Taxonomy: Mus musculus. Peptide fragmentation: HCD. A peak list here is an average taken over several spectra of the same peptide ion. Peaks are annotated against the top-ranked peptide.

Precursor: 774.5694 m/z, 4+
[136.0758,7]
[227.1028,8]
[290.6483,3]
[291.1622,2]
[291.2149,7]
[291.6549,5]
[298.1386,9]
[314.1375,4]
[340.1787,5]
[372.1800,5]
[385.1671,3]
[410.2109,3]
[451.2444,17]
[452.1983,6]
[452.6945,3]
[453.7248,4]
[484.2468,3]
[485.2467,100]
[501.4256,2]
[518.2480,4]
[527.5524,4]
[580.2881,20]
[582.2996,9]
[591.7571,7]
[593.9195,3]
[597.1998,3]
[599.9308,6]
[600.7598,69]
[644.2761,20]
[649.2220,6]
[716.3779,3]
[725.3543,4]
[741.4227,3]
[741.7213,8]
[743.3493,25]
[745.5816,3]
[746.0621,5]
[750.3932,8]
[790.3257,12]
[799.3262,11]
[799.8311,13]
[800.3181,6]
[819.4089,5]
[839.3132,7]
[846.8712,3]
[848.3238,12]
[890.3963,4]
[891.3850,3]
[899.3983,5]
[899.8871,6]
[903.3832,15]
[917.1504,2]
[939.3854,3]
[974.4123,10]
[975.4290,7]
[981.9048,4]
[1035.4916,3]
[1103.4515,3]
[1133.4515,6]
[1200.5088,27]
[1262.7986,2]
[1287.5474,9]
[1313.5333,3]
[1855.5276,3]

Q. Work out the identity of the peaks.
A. y1 +K(itraq4) = 291.2149 | y2 +C(cam) = 451.2444 | y3 +E = 580.2881 | y3^2+ = 290.6483 | y4 +Y = 743.3493 | y4^2+ = 372.1800 | y5 +C(cam) = 903.3832 | y5^2+ = 452.1983 | y6 +A = 974.4123 | y7 +E = 1103.4515 | y8 +P = 1200.5088 | y8^2+ = 600.7598 | y9 +S = 1287.5474 | y9^2+ = 644.2761 | y15^2+ = 981.9048 | b4 = 485.2467 | b5 +P = 582.2996 | b7 +PA = 750.3932 | b10 +S(ph)SE = 1133.4515 | y8-18^2+ = 591.7571 | b8-98 = 819.4089 | b10-98 = 1035.4916 | internal-PE = 227.1028 | internal-PEA = 298.1386 | internal-SPE = 314.1375 | internal-SPEA = 385.1671 | internal-PPAS(ph)SE = 649.2220 | imm. Y = 136.0758 | y5^2+ 13C = 452.6945 | y6 13C = 975.4290

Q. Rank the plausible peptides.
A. (itraq4)-GGPEPPAS(ph)SEMDDNSLSPEAC(cam)YEC(cam)K(itraq4) - 90%; (itraq4)-GGPEPPASS(ph)EMDDNSLSPEAC(cam)YEC(cam)K(itraq4) - 5%

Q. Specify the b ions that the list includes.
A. b4, b5, b7 and b10.

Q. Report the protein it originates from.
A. Fibrillin-1 (Fbn1, Q61554), residues 2697 to 2721.